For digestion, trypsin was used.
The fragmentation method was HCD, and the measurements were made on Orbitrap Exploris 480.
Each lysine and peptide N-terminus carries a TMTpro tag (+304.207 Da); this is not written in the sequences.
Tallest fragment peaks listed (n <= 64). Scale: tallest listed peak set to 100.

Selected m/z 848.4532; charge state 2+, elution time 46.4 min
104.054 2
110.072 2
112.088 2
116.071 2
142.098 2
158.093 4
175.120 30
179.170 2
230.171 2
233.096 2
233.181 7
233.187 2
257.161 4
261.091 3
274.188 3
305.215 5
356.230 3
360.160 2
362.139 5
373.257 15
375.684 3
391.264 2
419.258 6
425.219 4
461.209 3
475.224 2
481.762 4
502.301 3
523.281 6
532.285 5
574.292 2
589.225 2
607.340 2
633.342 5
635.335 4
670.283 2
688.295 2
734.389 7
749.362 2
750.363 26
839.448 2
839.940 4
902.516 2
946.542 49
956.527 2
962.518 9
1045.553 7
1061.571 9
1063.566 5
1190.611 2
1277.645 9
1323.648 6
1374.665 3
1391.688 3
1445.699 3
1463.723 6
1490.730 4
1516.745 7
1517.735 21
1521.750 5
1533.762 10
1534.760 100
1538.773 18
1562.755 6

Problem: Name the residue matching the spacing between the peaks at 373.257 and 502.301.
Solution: Difference 129.044, in line with glutamate (E) (residue mass 129.043).

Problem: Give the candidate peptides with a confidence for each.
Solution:
1. NSEDVLTMEVVR [99%]

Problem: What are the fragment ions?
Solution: Imm-M = 104.054 | Imm-R-NH3 = 112.088 | y1-NH3 = 158.093 | y1 = 175.120 | TM internal = 233.096 | y2-NH3 = 257.161 | ME internal = 261.091 | y2 = 274.188 | cleaved tag = 305.215 | y3-NH3 = 356.230 | MEV internal = 360.160 | TME internal = 362.139 | y3 = 373.257 | a1 = 391.264 | b1 = 419.258 | TMEV internal = 461.209 | LTME internal = 475.224 | y4 = 502.301 | a3 = 607.340 | y5 = 633.342 | b3 = 635.335 | y6 = 734.389 | b4 = 750.363 | prec-H2O^2 = 839.448 | prec-NH3^2 = 839.940 | y8 = 946.542 | b6 = 962.518 | b7-H2O = 1045.553 | y9 = 1061.571 | b7 = 1063.566 | y10 = 1190.611 | y11 = 1277.645 | b9 = 1323.648